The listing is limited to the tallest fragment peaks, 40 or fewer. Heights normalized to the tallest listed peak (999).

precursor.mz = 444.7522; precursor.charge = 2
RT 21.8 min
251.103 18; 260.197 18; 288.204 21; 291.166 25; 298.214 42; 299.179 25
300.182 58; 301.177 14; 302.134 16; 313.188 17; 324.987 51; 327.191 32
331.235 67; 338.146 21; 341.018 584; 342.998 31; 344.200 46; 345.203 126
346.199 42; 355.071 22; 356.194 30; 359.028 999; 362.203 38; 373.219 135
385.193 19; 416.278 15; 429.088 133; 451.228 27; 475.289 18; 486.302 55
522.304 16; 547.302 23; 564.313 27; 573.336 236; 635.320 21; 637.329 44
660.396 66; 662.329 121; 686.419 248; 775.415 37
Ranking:
1. AMLSIPTR (99%)
Modified residues: none; Calculated mass: 887.4899 Da; Precursor mass error: -0.0 ppm; Share of listed intensity explained: 20%; Backbone bonds with an ion: 4 of 7; Source protein: STAS/SEC14 domain-containing protein (MXAN_6351, Q1CYP8); Order not shown by the fragments: A1-M2, P6-R8
Fragment annotation: {"373.219": "y_3", "486.302": "y_4", "573.336": "y_5", "686.419": "y_6", "356.194": "y_3-NH3", "385.193": "b_4-H2O"}

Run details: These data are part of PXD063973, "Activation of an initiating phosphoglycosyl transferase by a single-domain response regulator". The analysed material came from Myxococcus xanthus DK 1622. Protease used: trypsin. Spectra were acquired by HCD fragmentation; the instrument was Orbitrap Exploris 480.